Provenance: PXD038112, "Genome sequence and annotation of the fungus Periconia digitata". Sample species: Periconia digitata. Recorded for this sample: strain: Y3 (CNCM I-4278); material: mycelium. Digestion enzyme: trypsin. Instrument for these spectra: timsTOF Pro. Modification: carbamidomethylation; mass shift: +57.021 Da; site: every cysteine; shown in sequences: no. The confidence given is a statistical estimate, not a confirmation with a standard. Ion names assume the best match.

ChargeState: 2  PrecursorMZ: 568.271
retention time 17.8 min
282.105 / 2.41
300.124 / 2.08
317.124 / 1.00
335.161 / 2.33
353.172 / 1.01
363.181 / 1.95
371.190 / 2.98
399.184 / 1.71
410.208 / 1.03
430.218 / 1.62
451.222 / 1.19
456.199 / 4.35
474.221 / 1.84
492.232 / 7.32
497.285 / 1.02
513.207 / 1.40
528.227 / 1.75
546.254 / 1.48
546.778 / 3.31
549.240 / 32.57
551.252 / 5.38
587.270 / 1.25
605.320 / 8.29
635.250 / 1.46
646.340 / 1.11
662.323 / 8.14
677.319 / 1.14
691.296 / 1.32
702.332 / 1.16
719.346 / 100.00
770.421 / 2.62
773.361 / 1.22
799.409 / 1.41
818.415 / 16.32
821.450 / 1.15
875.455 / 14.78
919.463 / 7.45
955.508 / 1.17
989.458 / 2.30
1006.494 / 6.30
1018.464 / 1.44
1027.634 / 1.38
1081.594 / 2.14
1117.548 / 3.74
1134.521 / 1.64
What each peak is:
y3 363.181
y4 492.232
y5 549.240
y6 662.323
y7 719.346
y8 818.415
y9 919.463
y10 1006.494
b5 474.221
b8 773.361
y7-NH3 702.332
y10-NH3 989.458
b3-H2O 300.124
b4-H2O 399.184
Proposed peptides:
- ESTVGIGEMGR	very high
Chemical formula: C45H78N14O18S | Share of listed intensity explained: 71% | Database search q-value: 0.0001 | Precursor neutral mass: 1134.527 Da